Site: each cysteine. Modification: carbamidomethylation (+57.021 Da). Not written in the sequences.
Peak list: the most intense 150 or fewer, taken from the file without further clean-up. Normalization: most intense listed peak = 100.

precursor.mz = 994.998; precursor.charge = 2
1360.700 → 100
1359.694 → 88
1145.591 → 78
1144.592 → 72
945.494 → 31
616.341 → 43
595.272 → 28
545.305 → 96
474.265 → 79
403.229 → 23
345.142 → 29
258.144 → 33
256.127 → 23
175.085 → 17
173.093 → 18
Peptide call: TATENLSQAQSELAAAQQK
Match probability: 0.90
Theoretical neutral mass: 1987.9811 Da
Bond coverage: 8 of 18
Measured neutral mass: 1987.981 Da
Residues whose order the peaks leave open: T1-A2, T3-L6, S7-Q8, A9-Q10, S11-L13, Q17-K19
Identified fragments: 173.093 b2, 256.127 b3-H2O, 258.144 y2-NH3, 345.142 internal-TEN, 403.229 y3, 474.265 y4, 545.305 y5, 616.341 y6, 945.494 y9, 1144.592 y11, 1145.591 y11 13C, 1359.694 y13, 1360.700 y13 13C

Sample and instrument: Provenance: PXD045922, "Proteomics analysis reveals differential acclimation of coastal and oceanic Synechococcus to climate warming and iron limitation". The sample: organism: Synechococcus sp; material: cells; medium: Aquil synthetic seawater. Proteins were subjected to digestion with trypsin. The peptides were measured on Q Exactive.